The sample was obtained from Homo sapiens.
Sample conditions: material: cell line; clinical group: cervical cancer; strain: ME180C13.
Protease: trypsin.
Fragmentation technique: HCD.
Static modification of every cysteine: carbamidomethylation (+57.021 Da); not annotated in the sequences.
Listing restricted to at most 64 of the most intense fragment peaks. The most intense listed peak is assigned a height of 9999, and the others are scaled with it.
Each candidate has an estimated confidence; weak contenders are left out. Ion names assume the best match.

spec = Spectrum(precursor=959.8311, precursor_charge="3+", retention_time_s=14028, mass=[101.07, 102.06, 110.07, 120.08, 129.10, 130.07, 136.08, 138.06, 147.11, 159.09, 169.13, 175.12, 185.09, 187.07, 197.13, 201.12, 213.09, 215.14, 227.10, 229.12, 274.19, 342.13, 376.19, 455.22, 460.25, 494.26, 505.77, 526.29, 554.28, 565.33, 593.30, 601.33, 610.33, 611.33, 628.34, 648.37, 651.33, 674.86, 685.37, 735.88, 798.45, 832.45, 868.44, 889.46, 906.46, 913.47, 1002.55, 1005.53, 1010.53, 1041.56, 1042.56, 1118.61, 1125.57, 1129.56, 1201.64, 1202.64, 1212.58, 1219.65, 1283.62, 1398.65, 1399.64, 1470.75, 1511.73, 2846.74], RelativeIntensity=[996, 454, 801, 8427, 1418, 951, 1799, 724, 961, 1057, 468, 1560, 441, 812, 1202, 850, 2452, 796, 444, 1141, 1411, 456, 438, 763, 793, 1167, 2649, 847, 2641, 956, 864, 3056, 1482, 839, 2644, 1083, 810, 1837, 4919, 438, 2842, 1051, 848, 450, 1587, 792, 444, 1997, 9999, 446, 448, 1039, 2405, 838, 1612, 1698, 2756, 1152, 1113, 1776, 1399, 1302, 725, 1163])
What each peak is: y1 (175.12); y2 (274.19); y4 (460.25); y6 (628.34); y7 (685.37); y8 (798.45); y9 (913.47); y10 (1010.53); y10^2+ (505.77); y11 (1125.57); y12 (1212.58); y13 (1283.62); y14 (1398.65); y15 (1511.73); b2 (197.13); b5 (554.28); b6 (651.33); b9 (906.46); b10 (1005.53); b11 (1118.61); b12 (1219.65); y6-H2O (610.33); b12-H2O (1201.64); a2 (169.13); a5 (526.29); int(DP-CO) (185.09); int(DA) (187.07); int(TV) (201.12); int(DP) (213.09); int(LT) (215.14); int(PE) (227.10); int(DL) (229.12); int(PED) (342.13); int(FLD) (376.19); int(PEDL) (455.22); int(PPGTVL) (565.33); Imm-E (102.06); Imm-F (120.08); b12-H2O iso1 (1202.64)
Top candidate: VPEDLPPGTVLTFLDASDPDLGPAGEVR
Confidence in the match: 0.99
Other candidates: none close
Precursor mass error: +9.4 ppm
Explained intensity: 73%
Cleavages seen: 20 of 27
Protein: Protocadherin Fat 2 (FAT2, Q9NYQ8)
Protein positions: 934-961
Organism: Homo sapiens
Residues whose order the peaks leave open: V1-P2, E3-L5, P7-T9, P23-A24, G25-E26